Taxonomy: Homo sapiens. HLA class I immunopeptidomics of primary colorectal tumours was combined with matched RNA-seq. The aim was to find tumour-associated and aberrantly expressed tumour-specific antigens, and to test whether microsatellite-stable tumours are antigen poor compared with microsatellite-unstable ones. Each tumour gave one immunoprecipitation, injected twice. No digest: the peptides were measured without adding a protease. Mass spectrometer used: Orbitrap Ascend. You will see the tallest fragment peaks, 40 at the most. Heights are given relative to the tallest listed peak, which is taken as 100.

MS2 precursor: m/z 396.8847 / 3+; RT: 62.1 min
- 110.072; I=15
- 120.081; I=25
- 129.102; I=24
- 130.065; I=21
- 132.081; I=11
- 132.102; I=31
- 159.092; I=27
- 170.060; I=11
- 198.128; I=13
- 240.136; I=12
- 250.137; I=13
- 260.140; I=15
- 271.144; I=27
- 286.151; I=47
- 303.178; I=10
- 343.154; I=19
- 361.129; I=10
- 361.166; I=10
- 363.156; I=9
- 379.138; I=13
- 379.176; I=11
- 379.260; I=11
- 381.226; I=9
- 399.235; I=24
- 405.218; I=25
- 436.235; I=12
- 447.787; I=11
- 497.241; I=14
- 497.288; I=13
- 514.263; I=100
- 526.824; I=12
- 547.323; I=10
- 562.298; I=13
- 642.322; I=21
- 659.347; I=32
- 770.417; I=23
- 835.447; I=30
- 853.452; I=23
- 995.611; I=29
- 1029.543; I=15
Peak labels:
m/z 132.102: y1
m/z 547.323: y4
m/z 286.151: b2
m/z 399.235: b3
m/z 514.263: b4
m/z 642.322: b5
m/z 770.417: b6
m/z 436.235: b7 2+
m/z 381.226: b3-H2O
m/z 497.241: b4-NH3
m/z 853.452: b7-H2O
m/z 159.092: imm(W)
Likeliest peptide: RELDQKTWL
Assignment confidence: firm, 99%
Modifications: none
Formula: C53H85N15O16
Monoisotopic mass: 1187.6299 Da
Explained intensity: 43%
Bonds covered: 7 of 8
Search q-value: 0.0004
Precursor neutral mass: 1187.632 Da
Residues the ladder does not order: R1-E2